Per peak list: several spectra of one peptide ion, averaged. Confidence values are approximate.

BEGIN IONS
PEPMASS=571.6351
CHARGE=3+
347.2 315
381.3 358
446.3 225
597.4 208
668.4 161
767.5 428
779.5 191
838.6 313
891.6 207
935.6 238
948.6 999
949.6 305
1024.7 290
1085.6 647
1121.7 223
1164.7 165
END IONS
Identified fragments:
y3 +YAK 381.3
y7 891.6
y7++ 446.3
y8 +G 948.6
y9 +H 1085.6
b10 935.6
b11 +W 1121.7
y8 13C 949.6
Interpretation: PAAAFGIHGLWPNYAK
Confidence in the match: 90%
Other candidates: none
Molecular formula: C83H117N21O19
Bonds covered: 6 of 15
Stretches of unproven order: P1-I7, P12-N13, Y14-K16

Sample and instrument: The origin of the sample is Zea mays. Fragmentation was carried out by HCD. MS2 resolution: low (0.5 m/z tolerance).